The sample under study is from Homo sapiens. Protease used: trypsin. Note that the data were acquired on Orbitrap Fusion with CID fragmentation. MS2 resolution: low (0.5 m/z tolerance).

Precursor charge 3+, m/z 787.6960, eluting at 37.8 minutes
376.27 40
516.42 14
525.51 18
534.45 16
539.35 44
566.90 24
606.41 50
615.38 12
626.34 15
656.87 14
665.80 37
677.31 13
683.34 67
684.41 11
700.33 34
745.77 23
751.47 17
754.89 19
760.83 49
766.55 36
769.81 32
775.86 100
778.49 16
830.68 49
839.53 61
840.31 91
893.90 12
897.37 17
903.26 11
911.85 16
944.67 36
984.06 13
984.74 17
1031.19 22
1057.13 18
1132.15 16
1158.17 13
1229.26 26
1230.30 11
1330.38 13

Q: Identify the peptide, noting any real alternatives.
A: (+229.16)-SDSGTYGC(+57.02)TATSNM(+15.99)GSYK(+229.16) - confident, 99%

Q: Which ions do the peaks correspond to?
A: 376.27 = y1, 516.42 = y7^2, 539.35 = y2, 566.90 = y8^2, 606.41 = b10-18^2, 615.38 = b10^2, 626.34 = y3, 656.87 = b11-18^2, 665.80 = b11^2, 677.31 = b5, 683.34 = y4, 684.41 = y4 13C, 700.33 = b12-18^2, 766.55 = b13^2, 830.68 = y5 or b14-18^2, 839.53 = b14^2, 840.31 = b6, 893.90 = y14^2, 897.37 = b7, 911.85 = b16^2, 944.67 = y6, 1229.26 = b10, 1230.30 = b10 13C, 1330.38 = b11

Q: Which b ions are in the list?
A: b5, b6, b7, b10, b11, b13, b14 and b16.

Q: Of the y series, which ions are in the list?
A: y1, y2, y3, y4, y6, y7, y8 and y14.